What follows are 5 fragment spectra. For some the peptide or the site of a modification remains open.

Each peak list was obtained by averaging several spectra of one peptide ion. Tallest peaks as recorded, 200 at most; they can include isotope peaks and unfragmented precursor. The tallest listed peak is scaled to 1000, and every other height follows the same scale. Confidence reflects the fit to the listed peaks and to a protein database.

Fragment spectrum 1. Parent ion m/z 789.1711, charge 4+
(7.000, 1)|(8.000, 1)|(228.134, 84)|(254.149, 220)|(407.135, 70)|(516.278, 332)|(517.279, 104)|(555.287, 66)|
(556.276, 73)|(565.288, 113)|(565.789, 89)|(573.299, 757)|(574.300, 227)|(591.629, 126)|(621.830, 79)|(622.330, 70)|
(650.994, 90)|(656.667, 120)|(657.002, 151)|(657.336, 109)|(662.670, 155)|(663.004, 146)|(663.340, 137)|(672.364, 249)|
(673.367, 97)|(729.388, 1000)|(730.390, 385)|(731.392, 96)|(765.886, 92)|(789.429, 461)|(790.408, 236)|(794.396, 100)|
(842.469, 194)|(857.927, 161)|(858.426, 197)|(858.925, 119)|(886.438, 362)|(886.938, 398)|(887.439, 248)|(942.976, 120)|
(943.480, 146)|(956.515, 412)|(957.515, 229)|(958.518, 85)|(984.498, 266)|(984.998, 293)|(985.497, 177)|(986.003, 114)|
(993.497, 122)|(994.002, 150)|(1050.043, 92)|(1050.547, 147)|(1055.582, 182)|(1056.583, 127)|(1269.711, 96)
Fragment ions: 516.278 is y5, 573.299 is y6 +G, 672.364 is y7 +V, 729.388 is y8 +G, 842.469 is y9 +I, 956.515 is y10 +N, 1055.582 is y11 +V, 1269.711 is y13 +TL, 565.288 is b9^2+, 621.830 is b10^2+ +I, 857.927 is b15^2+, 886.438 is b16^2+ +G, 942.976 is b17^2+ +I, 993.497 is b18^2+ +T, 662.670 is b18^3+, 1050.043 is b19^2+ +L, 555.287 is y6-18, 556.276 is y6-17, 984.498 is b18-18^2+, 228.134 is int(NI), 254.149 is int(VGP), 517.279 is y5 iso1, 565.789 is b9^2+ iso1, 574.300 is y6 iso1, 622.330 is b10^2+ iso1, 663.004 is b18^3+ iso1, 663.340 is b18^3+ iso2, 673.367 is y7 iso1, 730.390 is y8 iso1, 731.392 is y8 iso2, 858.426 is b15^2+ iso1, 858.925 is b15^2+ iso2, 886.938 is b16^2+ iso1, 887.439 is b16^2+ iso2, 943.480 is b17^2+ iso1, 957.515 is y10 iso1, 958.518 is y10 iso2, 984.998 is b18-18^2+ iso1, 985.497 is b18-18^2+ iso2, 986.003 is b18-18^2+ iso3, 994.002 is b18^2+ iso1, 1050.547 is b19^2+ iso1, 1056.583 is y11 iso1
Candidates:
#1 KHQMPAWHLITADGQGITLVNIGVGPSNAK (high, 90%)
Mods: none | Elemental formula: C140H225N41O40S | Backbone bonds with an ion: 13 of 29 | Stretches of unproven order: K1-L9, T11-Q15, P26-K30

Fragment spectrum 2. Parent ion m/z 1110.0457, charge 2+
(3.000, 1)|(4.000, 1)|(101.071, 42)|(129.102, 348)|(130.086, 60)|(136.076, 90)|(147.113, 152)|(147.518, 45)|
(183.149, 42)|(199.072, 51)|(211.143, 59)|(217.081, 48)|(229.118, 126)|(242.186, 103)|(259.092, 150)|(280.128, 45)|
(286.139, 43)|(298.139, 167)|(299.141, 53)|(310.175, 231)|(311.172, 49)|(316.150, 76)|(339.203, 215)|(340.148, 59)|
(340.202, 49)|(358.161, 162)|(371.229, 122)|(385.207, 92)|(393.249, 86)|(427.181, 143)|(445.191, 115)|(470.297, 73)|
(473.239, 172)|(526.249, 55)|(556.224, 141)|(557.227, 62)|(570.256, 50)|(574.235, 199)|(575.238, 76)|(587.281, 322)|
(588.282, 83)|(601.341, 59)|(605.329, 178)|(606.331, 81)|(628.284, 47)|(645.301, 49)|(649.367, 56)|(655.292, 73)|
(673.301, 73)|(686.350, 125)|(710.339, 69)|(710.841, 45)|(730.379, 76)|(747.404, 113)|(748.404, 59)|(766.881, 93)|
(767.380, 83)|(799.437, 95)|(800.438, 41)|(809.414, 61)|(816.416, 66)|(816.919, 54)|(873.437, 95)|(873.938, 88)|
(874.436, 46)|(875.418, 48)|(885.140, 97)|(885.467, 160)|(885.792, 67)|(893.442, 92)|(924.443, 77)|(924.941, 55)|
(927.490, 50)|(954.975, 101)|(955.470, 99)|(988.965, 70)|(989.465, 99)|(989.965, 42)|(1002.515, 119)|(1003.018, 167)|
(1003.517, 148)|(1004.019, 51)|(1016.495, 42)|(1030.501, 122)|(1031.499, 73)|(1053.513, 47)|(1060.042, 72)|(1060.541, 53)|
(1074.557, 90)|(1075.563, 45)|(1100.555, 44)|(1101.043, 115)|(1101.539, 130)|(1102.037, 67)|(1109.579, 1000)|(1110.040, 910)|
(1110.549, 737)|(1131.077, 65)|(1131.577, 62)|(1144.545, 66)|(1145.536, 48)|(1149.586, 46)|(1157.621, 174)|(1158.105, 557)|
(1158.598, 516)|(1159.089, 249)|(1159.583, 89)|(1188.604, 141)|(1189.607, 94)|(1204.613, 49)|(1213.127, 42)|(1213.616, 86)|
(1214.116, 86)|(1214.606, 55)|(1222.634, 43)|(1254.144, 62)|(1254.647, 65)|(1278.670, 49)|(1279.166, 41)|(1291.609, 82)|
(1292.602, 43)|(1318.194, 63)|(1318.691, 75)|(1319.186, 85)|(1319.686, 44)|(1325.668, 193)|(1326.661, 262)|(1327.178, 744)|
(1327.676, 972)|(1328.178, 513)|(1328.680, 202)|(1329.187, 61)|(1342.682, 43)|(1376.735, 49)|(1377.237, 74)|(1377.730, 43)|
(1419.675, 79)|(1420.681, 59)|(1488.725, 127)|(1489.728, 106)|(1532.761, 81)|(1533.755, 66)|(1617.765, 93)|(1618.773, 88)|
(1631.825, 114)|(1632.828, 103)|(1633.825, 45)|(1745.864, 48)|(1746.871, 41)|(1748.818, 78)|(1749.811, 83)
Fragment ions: 147.113 is y1 +K, 310.175 is y2 +Y, 473.239 is y3 +Y, 242.186 is b2 +LK, 371.229 is b3 +E, 470.297 is b4 +V, 601.341 is b5 +M, 730.379 is b6 +E, 893.442 is b7 +Y, 1030.501 is b8 +H, 1144.545 is b9 +N, 1291.609 is b10 +F, 1419.675 is b11 +Q, 710.339 is b11^2+, 1532.761 is b12 +L, 766.881 is b12^2+, 1631.825 is b13 +V, 816.416 is b13^2+, 129.102 is y1-18, 130.086 is y1-17, 570.256 is y4-18, 1002.515 is a8, 1101.043 is p-18^2+, 1110.040 is p^2+, 101.071 is imm Q, 136.076 is imm Y, 710.841 is b11^2+ iso1, 767.380 is b12^2+ iso1, 816.919 is b13^2+ iso1, 1003.517 is a8 iso1, 1031.499 is b8 iso1, 1101.539 is p-18^2+ iso1, 1102.037 is p-18^2+ iso2, 1110.549 is p^2+ iso1, 1145.536 is b9 iso1, 1292.602 is b10 iso1, 1420.681 is b11 iso1, 1533.755 is b12 iso1, 1632.828 is b13 iso1, 1633.825 is b13 iso2
Candidates:
#1 LKEVMEYHNFQLVN[Deamidated]YYK (low, 60%)
#2 LKEVMEYHN[Deamidated]FQLVNYYK (very low, 35%)

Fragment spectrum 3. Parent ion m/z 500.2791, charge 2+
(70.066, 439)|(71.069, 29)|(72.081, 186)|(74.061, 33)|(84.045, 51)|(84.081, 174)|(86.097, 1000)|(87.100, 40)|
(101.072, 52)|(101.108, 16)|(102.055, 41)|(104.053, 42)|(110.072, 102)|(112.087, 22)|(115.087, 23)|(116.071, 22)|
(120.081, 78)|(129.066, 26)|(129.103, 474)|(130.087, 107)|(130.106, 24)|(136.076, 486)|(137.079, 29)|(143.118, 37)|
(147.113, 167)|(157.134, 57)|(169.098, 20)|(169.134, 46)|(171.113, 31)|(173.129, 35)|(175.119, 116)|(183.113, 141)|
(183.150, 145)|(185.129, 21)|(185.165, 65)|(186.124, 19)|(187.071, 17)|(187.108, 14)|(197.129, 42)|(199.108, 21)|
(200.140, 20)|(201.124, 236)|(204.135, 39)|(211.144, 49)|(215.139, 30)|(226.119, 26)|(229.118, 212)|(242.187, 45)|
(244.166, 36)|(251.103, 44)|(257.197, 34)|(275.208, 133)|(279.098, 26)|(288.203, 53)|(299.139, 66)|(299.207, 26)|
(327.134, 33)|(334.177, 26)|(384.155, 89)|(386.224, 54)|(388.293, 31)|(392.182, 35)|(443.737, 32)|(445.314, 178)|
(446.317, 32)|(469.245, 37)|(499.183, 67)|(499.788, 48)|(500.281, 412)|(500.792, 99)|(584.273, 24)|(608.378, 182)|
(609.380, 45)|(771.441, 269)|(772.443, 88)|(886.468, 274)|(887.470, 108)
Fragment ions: 147.113 is y1 +K, 275.208 is y2 +K, 388.293 is y3 +L, 445.314 is y4 +G, 608.378 is y5 +Y, 771.441 is y6 +Y, 386.224 is y6^2+, 886.468 is y7 +D, 443.737 is y7^2+, 229.118 is b2 +LD, 392.182 is b3 +Y, 129.103 is y1-18, 130.087 is y1-17, 257.197 is y2-18, 201.124 is a2, 500.281 is p^2+, 143.118 is int(GL-28), 171.113 is int(GL), 242.187 is int(LK), 251.103 is int(DY-28), 279.098 is int(DY), 299.139 is int(YY-28), 299.207 is int(GLK), 327.134 is int(YY), 334.177 is int(YGL), 384.155 is int(YYG), 499.183 is int(DYYG), 84.081 is imm K-17, 86.097 is imm L/I, 101.108 is imm K, 136.076 is imm Y, 87.100 is imm L/I iso1, 130.106 is y1-18 iso1, 137.079 is imm Y iso1, 446.317 is y4 iso1, 609.380 is y5 iso1, 772.443 is y6 iso1, 887.470 is y7 iso1
Candidates:
#1 LDYYGLKK (very high, 99%)
Mods: none | Elemental formula: C48H74N10O13 | Backbone bonds with an ion: 7 of 7 | Stretches of unproven order: none

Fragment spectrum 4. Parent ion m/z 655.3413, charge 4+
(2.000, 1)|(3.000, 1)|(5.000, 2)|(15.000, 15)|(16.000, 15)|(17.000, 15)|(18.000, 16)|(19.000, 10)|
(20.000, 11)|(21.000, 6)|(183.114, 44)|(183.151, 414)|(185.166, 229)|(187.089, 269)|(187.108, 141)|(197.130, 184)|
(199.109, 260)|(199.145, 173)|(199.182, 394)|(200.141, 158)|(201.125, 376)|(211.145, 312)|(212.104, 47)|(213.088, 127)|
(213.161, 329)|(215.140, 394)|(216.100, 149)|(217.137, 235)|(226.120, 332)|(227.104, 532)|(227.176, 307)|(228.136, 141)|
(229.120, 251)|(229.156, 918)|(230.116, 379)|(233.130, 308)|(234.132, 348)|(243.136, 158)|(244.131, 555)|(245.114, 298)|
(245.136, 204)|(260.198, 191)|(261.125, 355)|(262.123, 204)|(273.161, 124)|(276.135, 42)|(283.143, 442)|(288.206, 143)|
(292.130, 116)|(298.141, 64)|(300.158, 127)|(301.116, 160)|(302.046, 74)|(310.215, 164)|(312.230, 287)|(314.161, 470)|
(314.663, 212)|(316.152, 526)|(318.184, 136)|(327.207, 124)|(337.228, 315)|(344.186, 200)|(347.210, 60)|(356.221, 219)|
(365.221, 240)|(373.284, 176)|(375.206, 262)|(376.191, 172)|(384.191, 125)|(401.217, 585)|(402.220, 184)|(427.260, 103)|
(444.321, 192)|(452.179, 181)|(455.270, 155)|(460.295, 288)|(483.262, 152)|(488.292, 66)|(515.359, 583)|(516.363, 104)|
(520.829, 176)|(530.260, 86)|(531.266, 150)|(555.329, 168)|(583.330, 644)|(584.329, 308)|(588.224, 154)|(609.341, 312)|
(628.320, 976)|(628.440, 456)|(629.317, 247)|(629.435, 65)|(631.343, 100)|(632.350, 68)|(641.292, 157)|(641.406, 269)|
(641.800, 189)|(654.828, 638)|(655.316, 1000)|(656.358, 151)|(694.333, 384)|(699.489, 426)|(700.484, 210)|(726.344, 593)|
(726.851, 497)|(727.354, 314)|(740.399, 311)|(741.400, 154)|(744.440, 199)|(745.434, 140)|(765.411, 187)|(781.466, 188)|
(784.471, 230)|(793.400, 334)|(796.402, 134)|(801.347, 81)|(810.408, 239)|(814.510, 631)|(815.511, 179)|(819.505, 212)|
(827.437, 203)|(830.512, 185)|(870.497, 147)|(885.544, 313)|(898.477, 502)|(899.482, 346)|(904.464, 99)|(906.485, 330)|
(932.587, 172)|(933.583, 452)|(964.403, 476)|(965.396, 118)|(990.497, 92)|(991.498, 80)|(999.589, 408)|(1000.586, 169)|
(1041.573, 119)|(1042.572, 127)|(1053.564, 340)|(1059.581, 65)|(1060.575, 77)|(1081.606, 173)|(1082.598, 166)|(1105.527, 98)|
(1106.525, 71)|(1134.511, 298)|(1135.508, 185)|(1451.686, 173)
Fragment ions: 260.198 is y2 +LK, 373.284 is y3 +L, 444.321 is y4 +A, 515.359 is y5 +A, 628.440 is y6 +L, 699.489 is y7 +A, 814.510 is y8 +D, 885.544 is y9 +A, 999.589 is y10 +N, 318.184 is b3 +LGF, 375.206 is b4 +G, 488.292 is b5 +I, 1451.686 is b13, 726.344 is b13^2+, 347.210 is a4, 460.295 is a5, 516.363 is y5 iso1, 629.435 is y6 iso1, 700.484 is y7 iso1, 726.851 is b13^2+ iso1, 727.354 is b13^2+ iso2, 815.511 is y8 iso1, 1000.586 is y10 iso1
Candidates:
#1 LGFGIYNVHMGFDPANADALAALLK (very high, 99%)
Mods: none | Elemental formula: C121H184N30O33S | Backbone bonds with an ion: 13 of 24 | Stretches of unproven order: L1-F3, Y6-D13, P14-A15, L24-K25

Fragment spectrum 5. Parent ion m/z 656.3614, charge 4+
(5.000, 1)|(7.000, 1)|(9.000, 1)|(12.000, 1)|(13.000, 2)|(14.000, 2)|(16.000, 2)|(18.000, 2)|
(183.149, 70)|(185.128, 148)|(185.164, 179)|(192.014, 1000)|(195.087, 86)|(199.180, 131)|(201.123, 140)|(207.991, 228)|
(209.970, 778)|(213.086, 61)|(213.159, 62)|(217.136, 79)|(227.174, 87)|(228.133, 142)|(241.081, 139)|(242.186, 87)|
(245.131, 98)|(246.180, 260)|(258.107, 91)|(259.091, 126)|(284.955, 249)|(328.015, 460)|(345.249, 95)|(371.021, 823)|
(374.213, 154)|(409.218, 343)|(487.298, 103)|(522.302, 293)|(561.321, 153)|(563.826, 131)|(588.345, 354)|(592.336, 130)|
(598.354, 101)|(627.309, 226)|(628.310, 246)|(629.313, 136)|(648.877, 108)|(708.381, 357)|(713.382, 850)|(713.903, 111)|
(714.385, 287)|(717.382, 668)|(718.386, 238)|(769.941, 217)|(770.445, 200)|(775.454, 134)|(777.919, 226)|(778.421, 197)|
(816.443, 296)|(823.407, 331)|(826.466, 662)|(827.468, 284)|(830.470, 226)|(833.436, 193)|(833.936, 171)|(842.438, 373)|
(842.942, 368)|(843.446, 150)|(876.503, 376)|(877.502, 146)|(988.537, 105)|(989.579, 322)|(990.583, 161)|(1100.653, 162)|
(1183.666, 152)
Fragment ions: 246.180 is y2 +VK, 345.249 is y3 +V, 561.321 is y5 +TD, 775.454 is y7 +TL, 876.503 is y8 +T, 989.579 is y9 +L, 563.826 is y10^2+ +H, 1183.666 is y11 +G, 592.336 is y11^2+, 648.877 is y12^2+ +L, 777.919 is y14^2+ +EE, 842.438 is y15^2+ +E, 242.186 is b2 +LK, 598.354 is b6, 713.382 is b7 +D, 826.466 is b8 +L, 833.436 is y15-18^2+, 258.107 is int(AGE), 409.218 is int(GHLT), 714.385 is b7 iso1, 778.421 is y14^2+ iso1, 827.468 is b8 iso1, 833.936 is y15-18^2+ iso1, 842.942 is y15^2+ iso1, 843.446 is y15^2+ iso2, 877.502 is y8 iso1, 990.583 is y9 iso1
Candidates:
#1 LKAGEVDLLEEELGHLTTLTDVVK (very high, 99%)
Mods: none | Elemental formula: C116H196N28O40 | Backbone bonds with an ion: 15 of 23 | Stretches of unproven order: L1-K2, A3-V6, T18-L19, T20-D21, V23-K24

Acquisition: The sample analysed here came from Escherichia coli. Which fragmentation method? HCD.